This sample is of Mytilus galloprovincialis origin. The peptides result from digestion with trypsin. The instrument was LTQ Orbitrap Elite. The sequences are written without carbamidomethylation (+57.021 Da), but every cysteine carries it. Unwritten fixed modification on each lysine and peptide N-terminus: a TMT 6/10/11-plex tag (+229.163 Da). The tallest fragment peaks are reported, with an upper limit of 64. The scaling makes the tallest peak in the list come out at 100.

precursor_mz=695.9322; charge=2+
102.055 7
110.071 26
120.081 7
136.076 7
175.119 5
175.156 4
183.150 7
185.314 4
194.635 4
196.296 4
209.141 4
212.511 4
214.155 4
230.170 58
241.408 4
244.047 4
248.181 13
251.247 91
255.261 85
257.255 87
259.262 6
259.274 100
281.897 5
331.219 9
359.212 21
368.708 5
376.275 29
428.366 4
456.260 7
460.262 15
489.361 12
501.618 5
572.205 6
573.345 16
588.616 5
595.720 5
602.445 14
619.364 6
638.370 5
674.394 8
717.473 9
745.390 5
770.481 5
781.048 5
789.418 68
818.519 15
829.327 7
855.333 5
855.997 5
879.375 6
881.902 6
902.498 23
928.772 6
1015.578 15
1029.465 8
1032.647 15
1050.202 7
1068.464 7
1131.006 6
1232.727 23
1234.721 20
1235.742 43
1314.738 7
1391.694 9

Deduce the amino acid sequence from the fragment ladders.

Charge 2+ and m/z 695.9322 put the neutral mass of the precursor at 1389.850 Da.

y fragments, read from the C-terminus, starting with one water and one proton (19.018):
y1 376.275: +357.257 = K(+229.16)
y2 489.361: +113.086 = L/I
y3 602.445: +113.084 = L/I
y4 717.473: +115.028 = D
y5 818.519: +101.046 = T
y7 1032.647: +214.128 = maybe L/I + T; order not shown
Interval from the last y ion to the full peptide (MH+): 358.21 = E with the terminal +229.16

b fragments, read from the N-terminus, starting with one proton (1.007):
b1 359.212: +358.205 = E with the terminal +229.16
b2 460.262: +101.050 = T
b3 573.345: +113.083 = L/I
b4 674.394: +101.049 = T
b5 789.418: +115.024 = D
b6 902.498: +113.080 = L/I
b7 1015.578: +113.080 = L/I
How far from the last b ion to MH+ minus water? 357.27 = K(+229.16)

This spectrum was matched to ETITDILK, which has a computed mass of 1389.848 Da. The mass differences alone cannot distinguish L from I.

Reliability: 0.99
Marked peaks: b5 at 789.418, tag ion at 230.170, y1 at 376.275, b6 at 902.498, b1 at 359.212, b3 at 573.345, b2 at 460.262, y5 at 818.519, b7 at 1015.578, y7 at 1032.647, y3 at 602.445, y2 at 489.361, a1 at 331.219, y4 at 717.473, b4 at 674.394, imm(E) at 102.055